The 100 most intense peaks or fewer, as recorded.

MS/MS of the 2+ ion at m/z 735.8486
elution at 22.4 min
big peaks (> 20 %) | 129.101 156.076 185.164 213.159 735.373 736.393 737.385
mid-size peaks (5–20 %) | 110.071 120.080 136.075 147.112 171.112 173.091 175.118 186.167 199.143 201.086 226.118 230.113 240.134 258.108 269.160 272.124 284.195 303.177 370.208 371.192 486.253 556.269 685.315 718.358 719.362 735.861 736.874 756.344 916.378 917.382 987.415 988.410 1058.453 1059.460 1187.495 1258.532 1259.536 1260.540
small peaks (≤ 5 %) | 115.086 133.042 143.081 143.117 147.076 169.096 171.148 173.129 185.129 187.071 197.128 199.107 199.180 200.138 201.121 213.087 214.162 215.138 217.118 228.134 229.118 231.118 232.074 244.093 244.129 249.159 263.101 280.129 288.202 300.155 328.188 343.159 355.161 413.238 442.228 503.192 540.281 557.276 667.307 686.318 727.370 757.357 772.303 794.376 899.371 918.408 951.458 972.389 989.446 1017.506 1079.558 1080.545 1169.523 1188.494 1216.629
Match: IVAEAAC[+57.0215]AEGETIH
Match confidence: medium, 70%
Other contenders: LVAEAAC[+57.0215]AEGETIH, very low, 30%
Mass alone cannot separate the I and L versions.
Neutral mass: 1469.683 Da
Assigned peaks (first sequence): 156.08 (y1) | 269.16 (y2) | 370.21 (y3) | 556.27 (y5) | 685.32 (y6) | 756.34 (y7) | 916.38 (y8) | 987.42 (y9) | 1058.45 (y10) | 1187.50 (y11) | 1258.53 (y12) | 213.16 (b2) | 284.20 (b3) | 413.24 (b4) | 667.31 (y6-H2O) | 185.16 (a2) | 115.09 (internal AA-CO) | 143.08 (internal AA) | 143.12 (internal VA-CO) | 171.11 (internal VA) | 173.09 (internal AE-CO) | 187.07 (internal EG) | 197.13 (internal TI-H2O) | 201.09 (internal AE) | 215.14 (internal TI) | 232.07 (internal AC[+57.0215]) | 258.11 (internal AEG) | 272.12 (internal AEA) | 300.16 (internal VAE) | 343.16 (internal AEAA) | 371.19 (internal VAEA) | 110.07 (Imm-H) | 133.04 (Imm-C(cam)) | 186.17 (a2 iso1) | 214.16 (b2 iso1) | 557.28 (y5 iso1) | 686.32 (y6 iso1) | 917.38 (y8 iso1) | 988.41 (y9 iso1) | 1059.46 (y10 iso1) | 1188.49 (y11 iso1) | 1259.54 (y12 iso1) | 1260.54 (y12 iso2)

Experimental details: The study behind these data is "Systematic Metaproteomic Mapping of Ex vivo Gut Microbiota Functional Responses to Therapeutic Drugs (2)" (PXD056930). Experimental condition: organism: human gut metagenome; material: feces (ex vivo cultured gut microbiota). Digest: trypsin. Data were collected with HCD fragmentation on Orbitrap Exploris 480.